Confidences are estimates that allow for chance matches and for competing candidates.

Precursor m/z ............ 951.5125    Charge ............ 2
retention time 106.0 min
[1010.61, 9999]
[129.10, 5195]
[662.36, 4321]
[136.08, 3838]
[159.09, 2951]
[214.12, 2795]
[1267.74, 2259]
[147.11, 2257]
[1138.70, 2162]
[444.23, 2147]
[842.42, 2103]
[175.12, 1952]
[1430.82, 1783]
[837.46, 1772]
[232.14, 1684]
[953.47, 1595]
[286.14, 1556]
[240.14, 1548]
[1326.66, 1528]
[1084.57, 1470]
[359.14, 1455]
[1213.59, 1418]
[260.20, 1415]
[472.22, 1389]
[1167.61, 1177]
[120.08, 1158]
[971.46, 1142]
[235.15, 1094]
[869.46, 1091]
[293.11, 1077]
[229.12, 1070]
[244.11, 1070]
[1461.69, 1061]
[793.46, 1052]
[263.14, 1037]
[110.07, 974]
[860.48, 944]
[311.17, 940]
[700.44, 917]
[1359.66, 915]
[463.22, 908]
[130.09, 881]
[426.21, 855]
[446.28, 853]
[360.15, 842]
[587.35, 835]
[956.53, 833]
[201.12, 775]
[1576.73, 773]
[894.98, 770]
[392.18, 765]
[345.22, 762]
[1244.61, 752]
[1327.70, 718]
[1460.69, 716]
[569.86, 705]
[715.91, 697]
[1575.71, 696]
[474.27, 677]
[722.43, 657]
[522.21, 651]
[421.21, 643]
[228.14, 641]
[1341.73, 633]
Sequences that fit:
#1 IDGWYEKPNVIILEGR, probability 99%
Elemental formula: C88H136N22O25
Precursor error: +3.0 ppm
Cleavages seen: 12 of 15
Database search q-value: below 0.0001
Source protein: Arginine N-methyltransferase 2 (RMT2, A0A1D8PMZ3)
Organism: Candida albicans
Annotated peaks:
[1010.61, 9999] = y_9
[129.10, 5195] = ?
[662.36, 4321] = ?
[136.08, 3838] = imm. Y
[159.09, 2951] = imm. W
[214.12, 2795] = NV internal
[1267.74, 2259] = y_11
[147.11, 2257] = ?
[1138.70, 2162] = y_10
[444.23, 2147] = a_4
[842.42, 2103] = ?
[175.12, 1952] = y_1
[1430.82, 1783] = y_12
[837.46, 1772] = y_14++
[232.14, 1684] = y_2
[953.47, 1595] = ?
[286.14, 1556] = b_3
[240.14, 1548] = ?
[1326.66, 1528] = ?
[1084.57, 1470] = ?
[359.14, 1455] = DGW internal
[1213.59, 1418] = ?
[260.20, 1415] = ?
[472.22, 1389] = b_4
[1167.61, 1177] = ?
[120.08, 1158] = ?
[971.46, 1142] = b_8-H2O
[235.15, 1094] = ?
[869.46, 1091] = ?
[293.11, 1077] = YE internal
[229.12, 1070] = b_2
[244.11, 1070] = GW internal
[1461.69, 1061] = ?
[793.46, 1052] = ?
[263.14, 1037] = ?
[110.07, 974] = ?
[860.48, 944] = ?
[311.17, 940] = PNV internal
[700.44, 917] = y_6
[1359.66, 915] = ?
[463.22, 908] = ?
[130.09, 881] = ?
[426.21, 855] = ?
[446.28, 853] = ?
[360.15, 842] = ?
[587.35, 835] = y_5
[956.53, 833] = ?
[201.12, 775] = a_2
[1576.73, 773] = ?
[894.98, 770] = y_15++
[392.18, 765] = ?
[345.22, 762] = ?
[1244.61, 752] = ?
[1327.70, 718] = ?
[1460.69, 716] = ?
[569.86, 705] = y_10++
[715.91, 697] = y_12++
[1575.71, 696] = ?
[474.27, 677] = y_4
[722.43, 657] = ?
[522.21, 651] = ?
[421.21, 643] = YEK internal
[228.14, 641] = ?
[1341.73, 633] = ?

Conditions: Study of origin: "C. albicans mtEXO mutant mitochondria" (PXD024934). Sample source (organism): Candida albicans. Proteins were cut into peptides with trypsin. The peptide ions were fragmented by HCD; the mass spectrometer was LTQ Orbitrap Elite.